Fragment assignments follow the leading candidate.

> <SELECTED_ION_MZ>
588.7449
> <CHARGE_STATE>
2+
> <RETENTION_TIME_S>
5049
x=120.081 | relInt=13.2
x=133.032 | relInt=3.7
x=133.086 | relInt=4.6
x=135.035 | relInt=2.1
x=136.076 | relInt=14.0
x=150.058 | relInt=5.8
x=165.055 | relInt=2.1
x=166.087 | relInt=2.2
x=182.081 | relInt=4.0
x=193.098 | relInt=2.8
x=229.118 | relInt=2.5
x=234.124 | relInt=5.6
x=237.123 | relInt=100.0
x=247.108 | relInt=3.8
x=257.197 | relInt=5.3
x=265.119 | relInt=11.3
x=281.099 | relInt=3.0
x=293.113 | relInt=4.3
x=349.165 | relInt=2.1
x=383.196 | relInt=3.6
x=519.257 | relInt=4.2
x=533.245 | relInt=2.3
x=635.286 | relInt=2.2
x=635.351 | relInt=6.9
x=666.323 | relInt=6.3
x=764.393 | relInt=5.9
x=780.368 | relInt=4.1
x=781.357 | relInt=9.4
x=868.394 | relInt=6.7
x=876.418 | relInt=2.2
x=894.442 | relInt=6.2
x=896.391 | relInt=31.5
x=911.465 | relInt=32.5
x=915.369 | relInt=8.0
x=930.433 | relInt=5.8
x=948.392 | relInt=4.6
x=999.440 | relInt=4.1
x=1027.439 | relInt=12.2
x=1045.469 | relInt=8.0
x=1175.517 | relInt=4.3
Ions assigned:
ion	m/z
b7	896.391
immonium F	120.081
b8	1027.439
y7	915.369
a7	868.394
y1	150.058
a2	234.124
a8	999.440
y2	281.099
b4	533.245
Proposed sequence: NFDRFSEMM
Posterior probability: 99%
Runners-up: none found
Modifications: none; Chemical formula: C50H73N13O16S2; Error: +1.1 ppm; Backbone bonds with an ion: 4 of 8; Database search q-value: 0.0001; Protein match: Prostaglandin E synthase 3 (PTGES3, Q15185); Protein positions: 119-127; Organism: Homo sapiens; Neutral mass: 1175.475 Da
Probably mixed in: TYFEKNFNL (2+, m/z 588.29): b2 265.119, y5 635.351, y6 764.393, y7 911.465, b7 930.433

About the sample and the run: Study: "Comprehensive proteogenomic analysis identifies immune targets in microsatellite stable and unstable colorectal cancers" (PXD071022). The biological material was derived from Homo sapiens. Sample conditions: material: primary tumor tissue (sigmoid colon); clinical group: colon adenocarcinoma; extract: HLA class I peptides (W6/32 immunoprecipitation). The samples were not digested with a protease. The spectra were recorded on Orbitrap Ascend.